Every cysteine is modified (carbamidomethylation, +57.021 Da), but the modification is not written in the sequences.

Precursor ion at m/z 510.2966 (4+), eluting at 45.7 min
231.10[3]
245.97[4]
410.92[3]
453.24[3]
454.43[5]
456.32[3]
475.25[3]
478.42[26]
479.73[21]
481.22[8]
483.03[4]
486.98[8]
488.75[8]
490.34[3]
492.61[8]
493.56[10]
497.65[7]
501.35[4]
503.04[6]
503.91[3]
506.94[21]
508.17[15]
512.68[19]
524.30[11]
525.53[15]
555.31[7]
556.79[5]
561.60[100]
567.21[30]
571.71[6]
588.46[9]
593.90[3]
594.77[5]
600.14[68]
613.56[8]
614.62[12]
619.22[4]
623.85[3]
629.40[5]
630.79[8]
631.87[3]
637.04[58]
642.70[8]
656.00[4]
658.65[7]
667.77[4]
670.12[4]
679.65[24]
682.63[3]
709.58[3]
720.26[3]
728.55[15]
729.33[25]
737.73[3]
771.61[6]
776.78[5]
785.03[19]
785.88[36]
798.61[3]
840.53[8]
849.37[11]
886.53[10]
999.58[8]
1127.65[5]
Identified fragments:
y7 771.61
y8 886.53
y9 999.58
y10 1127.65
y13^2+ 728.55
y14^2+ 785.03
y15^2+ 849.37
b9^2+ 456.32
Ranked matches:
* GGQVQIVTKKIDLSHVTSK | good
PTMs: none
Elemental formula: C89H156N26O28
Calculated mass: 2037.1582 Da
Precursor error: -0.5 ppm
Explained intensity: 10%
Cleavages seen: 7 of 18
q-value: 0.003
From protein: Microtubule-associated protein (MAP2, A0A6J0SRE8)
Stretches of unproven order: G1-V4, V7-K9, L13-K19

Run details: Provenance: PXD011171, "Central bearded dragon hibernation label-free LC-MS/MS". In terms of species, the sample is from Pogona vitticeps. Enzyme used for proteolysis: trypsin. Analysis was carried out on Orbitrap Fusion Lumos. The fragment scans are low resolution (about ±0.5 m/z).